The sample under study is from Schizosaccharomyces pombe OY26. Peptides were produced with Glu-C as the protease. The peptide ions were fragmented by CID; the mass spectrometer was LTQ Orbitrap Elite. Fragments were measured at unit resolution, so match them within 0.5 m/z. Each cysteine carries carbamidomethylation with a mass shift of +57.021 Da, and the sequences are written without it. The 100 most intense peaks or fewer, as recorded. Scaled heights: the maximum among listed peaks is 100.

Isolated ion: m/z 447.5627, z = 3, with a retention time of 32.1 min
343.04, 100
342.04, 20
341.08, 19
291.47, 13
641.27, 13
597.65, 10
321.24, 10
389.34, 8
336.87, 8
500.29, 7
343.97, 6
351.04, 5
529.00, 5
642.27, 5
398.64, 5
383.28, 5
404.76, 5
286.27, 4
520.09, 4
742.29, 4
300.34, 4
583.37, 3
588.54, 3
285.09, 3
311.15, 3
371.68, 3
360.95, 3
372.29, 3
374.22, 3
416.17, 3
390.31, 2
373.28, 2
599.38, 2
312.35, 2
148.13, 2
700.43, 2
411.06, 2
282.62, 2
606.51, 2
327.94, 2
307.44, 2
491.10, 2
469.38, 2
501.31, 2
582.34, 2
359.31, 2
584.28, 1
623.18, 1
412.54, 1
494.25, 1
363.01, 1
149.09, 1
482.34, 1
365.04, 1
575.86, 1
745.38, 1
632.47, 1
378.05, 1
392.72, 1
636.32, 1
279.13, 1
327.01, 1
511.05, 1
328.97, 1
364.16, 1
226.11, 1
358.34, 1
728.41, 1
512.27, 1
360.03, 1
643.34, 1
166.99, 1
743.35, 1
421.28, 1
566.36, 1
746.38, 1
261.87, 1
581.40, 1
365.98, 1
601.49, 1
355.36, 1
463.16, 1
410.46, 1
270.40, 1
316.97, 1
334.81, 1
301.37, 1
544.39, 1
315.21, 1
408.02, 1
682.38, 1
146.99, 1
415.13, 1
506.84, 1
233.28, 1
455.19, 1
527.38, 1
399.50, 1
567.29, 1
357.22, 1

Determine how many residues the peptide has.
11 amino acid residues.

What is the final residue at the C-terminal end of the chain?
Glutamate (E).

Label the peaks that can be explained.
y1 = 148.13 | y3 = 416.17 | y5 = 641.27 | y5++ = 321.24 | y6 = 742.29 | y6++ = 371.68 | b4 = 500.29 | b5 = 599.38 | b5++ = 300.34 | b10++ = 597.65 | b5-H2O++ or b5-NH3++ = 291.47 | b6-H2O++ or b6-NH3++ = 342.04 | b4 isotope = 501.31 | y5 isotope = 642.27 | y6 isotope = 743.35

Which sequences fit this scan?
RQSKVTPQMHE
Certainty: 99%

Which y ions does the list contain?
y1, y3, y5 and y6.